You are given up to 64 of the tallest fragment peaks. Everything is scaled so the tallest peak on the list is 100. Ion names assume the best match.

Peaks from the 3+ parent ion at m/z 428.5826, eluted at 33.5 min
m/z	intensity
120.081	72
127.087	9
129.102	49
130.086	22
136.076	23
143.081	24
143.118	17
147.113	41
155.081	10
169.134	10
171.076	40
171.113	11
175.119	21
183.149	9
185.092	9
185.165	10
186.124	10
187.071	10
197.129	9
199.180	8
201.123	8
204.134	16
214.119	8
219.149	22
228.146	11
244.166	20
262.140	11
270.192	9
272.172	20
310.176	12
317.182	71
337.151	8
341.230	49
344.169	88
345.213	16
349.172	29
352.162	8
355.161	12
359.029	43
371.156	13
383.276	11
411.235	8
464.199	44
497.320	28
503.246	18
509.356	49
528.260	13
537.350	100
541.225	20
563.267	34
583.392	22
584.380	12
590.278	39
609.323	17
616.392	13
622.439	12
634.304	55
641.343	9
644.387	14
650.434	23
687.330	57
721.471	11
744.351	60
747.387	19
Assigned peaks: 147.113 y1, 262.140 y2, 349.172 y3, 464.199 y4, 563.267 y5, 634.304 y6, 747.387 y7, 228.146 b2, 341.230 b3, 537.350 b5, 650.434 b6, 721.471 b7, 129.102 y1-H2O, 130.086 y1-NH3, 509.356 a5, 622.439 a6
Putative peptide: ARIPVIAVDSDK
Confidence: very high
Modifications: none | Monoisotopic mass: 1282.7245 Da | Bond coverage: 9 of 11 | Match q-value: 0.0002 | Taxon: Homo sapiens | Precursor neutral mass: 1282.726 Da | Order not shown by the fragments: A1-R2, P4-V5

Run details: The analysed material came from Homo sapiens. The protein sample was treated with trypsin for digestion. The instrument in this experiment was Orbitrap Fusion Lumos; ions were fragmented by HCD.